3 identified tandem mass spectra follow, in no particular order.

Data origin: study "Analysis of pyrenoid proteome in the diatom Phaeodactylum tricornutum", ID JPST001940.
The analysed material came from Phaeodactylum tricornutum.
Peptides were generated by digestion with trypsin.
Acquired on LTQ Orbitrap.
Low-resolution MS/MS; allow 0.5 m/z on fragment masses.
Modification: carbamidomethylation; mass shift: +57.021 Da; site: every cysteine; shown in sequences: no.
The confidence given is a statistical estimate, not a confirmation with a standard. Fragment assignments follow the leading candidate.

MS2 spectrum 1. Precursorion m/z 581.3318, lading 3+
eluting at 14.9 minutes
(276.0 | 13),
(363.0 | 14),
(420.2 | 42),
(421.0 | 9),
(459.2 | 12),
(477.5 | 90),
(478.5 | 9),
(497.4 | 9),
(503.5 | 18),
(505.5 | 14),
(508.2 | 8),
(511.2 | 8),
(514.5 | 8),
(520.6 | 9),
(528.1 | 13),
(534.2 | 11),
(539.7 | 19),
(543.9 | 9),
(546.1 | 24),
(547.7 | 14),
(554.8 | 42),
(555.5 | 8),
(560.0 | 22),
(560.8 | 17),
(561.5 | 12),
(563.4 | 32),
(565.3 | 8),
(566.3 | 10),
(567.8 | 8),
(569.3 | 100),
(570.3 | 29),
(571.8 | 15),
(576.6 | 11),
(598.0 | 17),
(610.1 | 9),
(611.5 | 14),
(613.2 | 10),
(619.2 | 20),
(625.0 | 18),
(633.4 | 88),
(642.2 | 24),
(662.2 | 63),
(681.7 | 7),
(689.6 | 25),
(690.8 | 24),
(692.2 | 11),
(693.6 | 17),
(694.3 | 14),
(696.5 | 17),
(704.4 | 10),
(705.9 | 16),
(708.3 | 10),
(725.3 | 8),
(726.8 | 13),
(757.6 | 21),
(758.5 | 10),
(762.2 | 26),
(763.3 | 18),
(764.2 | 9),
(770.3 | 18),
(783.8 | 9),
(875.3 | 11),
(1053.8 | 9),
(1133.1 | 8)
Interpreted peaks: 420.2 = y4+; 477.5 = y5+; 478.5 = y5+ iso1; 576.6 = y6+; 633.4 = b12++; 662.2 = b13++; 681.7 = b14-H2O++; 689.6 = y7+; 725.3 = b15-H2O++; 1053.8 = b10+
Peptide: IAKGQVDEIVLVGGSTR
Probability: 90%
Precursor error: +0.1 ppm
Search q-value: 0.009
Source protein: Protein heat shock protein Hsp70 (HSP70A, B7FQ84)

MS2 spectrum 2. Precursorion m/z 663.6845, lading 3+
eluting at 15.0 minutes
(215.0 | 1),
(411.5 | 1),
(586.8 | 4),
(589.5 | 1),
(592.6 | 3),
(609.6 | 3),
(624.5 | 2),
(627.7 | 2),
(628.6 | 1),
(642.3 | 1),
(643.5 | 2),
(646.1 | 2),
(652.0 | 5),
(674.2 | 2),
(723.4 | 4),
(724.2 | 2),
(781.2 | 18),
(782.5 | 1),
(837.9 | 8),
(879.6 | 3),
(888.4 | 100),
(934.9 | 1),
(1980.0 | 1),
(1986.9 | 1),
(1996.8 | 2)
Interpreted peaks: 589.5 = y5+; 592.6 = y16+++; 609.6 = y11++; 643.5 = b6+; 723.4 = y13++; 781.2 = y14++; 837.9 = y15++; 888.4 = y16++
Peptide: TITLDVEPSDTIDNVKTK
Probability: 90%
Precursor error: +0.2 ppm
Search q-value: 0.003

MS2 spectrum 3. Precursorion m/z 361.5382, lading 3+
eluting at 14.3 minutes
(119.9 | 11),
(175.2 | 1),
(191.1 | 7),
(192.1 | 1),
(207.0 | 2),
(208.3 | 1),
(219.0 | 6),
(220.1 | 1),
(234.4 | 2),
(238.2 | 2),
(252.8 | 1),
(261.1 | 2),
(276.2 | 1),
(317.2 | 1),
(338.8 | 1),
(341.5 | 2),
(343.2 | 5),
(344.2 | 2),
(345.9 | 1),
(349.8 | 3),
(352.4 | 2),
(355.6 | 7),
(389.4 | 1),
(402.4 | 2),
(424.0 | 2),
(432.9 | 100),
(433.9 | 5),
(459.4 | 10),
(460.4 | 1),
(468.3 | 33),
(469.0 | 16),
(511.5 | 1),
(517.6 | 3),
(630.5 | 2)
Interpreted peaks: 191.1 = a2+; 432.9 = y7++; 459.4 = y8-H2O++; 468.3 = y8++; 517.6 = y4+; 630.5 = y5+
Peptide: FASFIDKVR
Probability: 95%
Precursor error: +0.7 ppm
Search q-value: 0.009